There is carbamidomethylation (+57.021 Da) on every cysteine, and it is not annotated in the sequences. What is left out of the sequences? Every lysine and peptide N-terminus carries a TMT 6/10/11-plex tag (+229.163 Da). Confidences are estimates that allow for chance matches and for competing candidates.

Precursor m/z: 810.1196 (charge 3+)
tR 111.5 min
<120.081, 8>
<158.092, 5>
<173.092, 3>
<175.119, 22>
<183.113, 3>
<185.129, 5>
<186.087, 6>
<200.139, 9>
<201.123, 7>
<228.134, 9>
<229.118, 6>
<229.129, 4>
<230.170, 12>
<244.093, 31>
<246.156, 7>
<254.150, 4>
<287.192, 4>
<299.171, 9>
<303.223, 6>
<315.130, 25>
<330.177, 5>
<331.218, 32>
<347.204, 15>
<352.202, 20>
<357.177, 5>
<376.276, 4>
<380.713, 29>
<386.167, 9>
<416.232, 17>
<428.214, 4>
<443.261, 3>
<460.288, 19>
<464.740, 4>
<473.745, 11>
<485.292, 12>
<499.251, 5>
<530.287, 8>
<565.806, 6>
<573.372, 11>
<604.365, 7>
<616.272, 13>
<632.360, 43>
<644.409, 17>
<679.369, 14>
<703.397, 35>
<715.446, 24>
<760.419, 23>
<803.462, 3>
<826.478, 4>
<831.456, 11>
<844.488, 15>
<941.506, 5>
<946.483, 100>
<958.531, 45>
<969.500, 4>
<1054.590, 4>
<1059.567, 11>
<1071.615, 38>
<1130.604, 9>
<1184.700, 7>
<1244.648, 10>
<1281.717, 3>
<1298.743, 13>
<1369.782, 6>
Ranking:
1) TPGFAGADLANLLNEAAILTAR - 99%
Calculated monoisotopic mass: 2427.3325 Da
Intensity explained: 84%
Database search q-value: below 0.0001
Source protein: ATP-dependent zinc metalloprotease FtsH (ftsH, Q31PP7)
Residues: 375-396
Precursor neutral mass: 2427.337 Da
Stretches of unproven order: P2-G3
Identified fragments:
946.483: b8+
958.531: y9+
632.360: b4+
1071.615: y10+
703.397: b5+
331.218: b1+
244.093: int. NE
315.130: int. NEA
715.446: y7+
760.419: b6+
175.119: y1+
460.288: y4+
644.409: y6+
844.488: y8+
347.204: y3+
1298.743: y12+
230.170: cleaved tag
485.292: b3+
573.372: y5+
831.456: b7+
1059.567: b9+
1244.648: b11+
386.167: int. NEAA
299.171: int. LAN
228.134: int. NL
200.139: int. NL-CO
1130.604: b10+
120.081: immonium F
246.156: y2+
1184.700: y11+
201.123: int. DL-CO
604.365: a4+
186.087: int. AN
1369.782: y13+
229.118: int. DL
303.223: a1+
941.506: y9-NH3+
330.177: y3-NH3+
158.092: y1-NH3+
357.177: int. LNE
185.129: int. LA
1054.590: y10-NH3+
428.214: int. LNEA
826.478: y8-H2O+
287.192: y5++
229.129: y2-NH3+
803.462: a7+
443.261: y4-NH3+
1281.717: y12-NH3+
173.092: int. TA

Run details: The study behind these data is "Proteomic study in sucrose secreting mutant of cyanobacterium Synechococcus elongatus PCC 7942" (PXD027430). Derived from Synechococcus elongatus PCC 7942 = FACHB-805. Experimental condition: strain: PCC 7942. enzyme=trypsin. The mass spectrometer was Q Exactive HF.